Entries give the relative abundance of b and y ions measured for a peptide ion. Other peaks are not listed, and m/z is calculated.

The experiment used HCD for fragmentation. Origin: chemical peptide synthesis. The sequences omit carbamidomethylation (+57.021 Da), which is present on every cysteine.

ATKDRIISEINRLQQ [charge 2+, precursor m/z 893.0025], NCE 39
	[685.399,100] "b6"
	[987.522,76] "y8"
	[1100.606,75] "y9"
	[1014.558,62] "b9"
	[1213.690,49] "y10"
	[572.315,37] "b5"
	[771.447,36] "y6"
	[798.483,32] "b7"
	[147.076,29] "y1"
	[699.397,27] "b12^2"
	[1241.685,23] "b11"
	[885.515,19] "b8"
	[544.320,17] "y4"
	[416.214,15] "b4"
	[819.968,15] "b14^2"
	[507.783,14] "b9^2"
	[1127.642,14] "b10"
	[658.363,13] "y5"
	[755.939,13] "b13^2"
	[806.960,13] "y13^2"
	[173.092,11] "b2"
	[275.135,11] "y2"
	[900.490,11] "y7"
	[301.187,4] "b3"
	[443.261,4] "b8^2"
	[388.219,3] "y3"
	[399.745,3] "b7^2"

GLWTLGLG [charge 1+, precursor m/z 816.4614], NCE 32
	[458.240,100] "b4"
	[357.192,52] "b3"
	[171.113,42] "b2"
	[628.345,35] "b6"
	[246.145,28] "y3"
	[571.324,23] "b5"
	[359.229,19] "y4"
	[741.429,19] "b7"

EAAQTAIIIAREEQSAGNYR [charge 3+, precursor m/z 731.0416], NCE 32
	[896.471,100] "y16^2"
	[753.887,85] "y13^2"
	[845.947,79] "y15^2"
	[810.429,66] "y14^2"
	[697.345,38] "y12^2"
	[960.500,31] "y17^2"
	[996.019,31] "y18^2"
	[640.803,25] "y11^2"
	[201.087,17] "b2"
	[175.119,10] "y1"
	[605.284,8] "y10^2"
	[1053.460,7] "y9"
	[338.182,4] "y2"
	[667.316,4] "y6"
	[795.374,4] "y7"
	[400.183,3] "b4"
	[509.247,3] "y4"
	[572.267,3] "b6"
	[580.284,3] "y5"
	[272.124,2] "b3"

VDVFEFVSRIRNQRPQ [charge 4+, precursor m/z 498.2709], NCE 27
	[631.003,100] "y15^3"
	[592.660,71] "y14^3"
	[559.638,35] "y13^3"
	[215.103,11] "b2"
	[510.615,9] "y12^3"
	[467.600,3] "y11^3"
	[314.171,1] "b3"

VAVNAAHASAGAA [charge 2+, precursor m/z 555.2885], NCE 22
	[475.246,100] "b11^2"
	[510.765,75] "b12^2"
	[171.113,46] "b2"
	[840.396,42] "y10"
	[949.485,39] "b11"
	[470.236,37] "y11^2"
	[939.464,32] "y11"
	[161.092,23] "y2"
	[892.464,21] "b10"
	[218.114,18] "y3"
	[270.181,18] "b3"
	[655.316,16] "y8"
	[726.353,13] "y9"
	[821.426,12] "b9"
	[289.151,11] "y4"
	[1010.501,9] "y12"
	[1020.522,9] "b12"
	[446.735,7] "b10^2"
	[455.261,7] "b5"
	[384.224,6] "b4"
	[584.279,5] "y7"
	[376.183,4] "y5"
	[411.217,4] "b9^2"
	[505.754,4] "y12^2"
	[734.394,4] "b8"
	[663.357,3] "b7"
	[420.702,2] "y10^2"
	[526.298,2] "b6"

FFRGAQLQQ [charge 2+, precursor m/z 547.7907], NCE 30
	[707.362,100] "b6"
	[147.076,95] "y1"
	[948.505,92] "b8"
	[820.446,91] "b7"
	[388.219,28] "y3"
	[410.727,22] "b7^2"
	[275.135,18] "y2"
	[579.304,18] "b5"
	[354.185,17] "b6^2"
	[451.245,9] "b3"
	[800.437,8] "y7"
	[474.756,7] "b8^2"
	[295.144,3] "b2"
	[508.267,3] "b4"